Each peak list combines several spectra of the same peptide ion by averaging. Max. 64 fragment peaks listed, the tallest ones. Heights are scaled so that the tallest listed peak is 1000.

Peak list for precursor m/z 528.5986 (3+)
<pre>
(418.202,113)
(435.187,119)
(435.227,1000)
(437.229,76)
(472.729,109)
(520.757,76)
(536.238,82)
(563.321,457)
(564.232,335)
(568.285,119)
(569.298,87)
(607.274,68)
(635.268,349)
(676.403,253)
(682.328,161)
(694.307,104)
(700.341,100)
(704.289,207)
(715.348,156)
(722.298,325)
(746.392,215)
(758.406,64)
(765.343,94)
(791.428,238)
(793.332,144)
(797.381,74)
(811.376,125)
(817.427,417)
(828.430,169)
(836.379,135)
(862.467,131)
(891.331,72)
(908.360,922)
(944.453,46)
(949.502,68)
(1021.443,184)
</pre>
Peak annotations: {"y3 +PYR": 435.23, "y4 +K": 563.32, "y5 +L": 676.40, "y6 +D": 791.43, "y7 +A": 862.47, "y8 +S": 949.50, "b3 +RYD": 435.19, "b4 +E": 564.23, "b5 +A": 635.27, "b6 +S": 722.30, "b7 +A": 793.33, "b8 +D": 908.36, "b9 +L": 1021.44, "y3-NH3": 418.20, "b6-H2O": 704.29, "b8-NH3": 891.33, "a4": 536.24, "a5": 607.27, "a6": 694.31, "a7": 765.34}
Possible peptides:
1) RYDEASADLKPYR - almost certain, 99%
PTMs: none; Explained intensity: 71%; Bonds covered: 8 of 12; Order not fixed by the main ion series: R1-D3, P11-R13

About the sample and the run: The sample was sourced from Zea mays. For these spectra the fragmentation method was CID.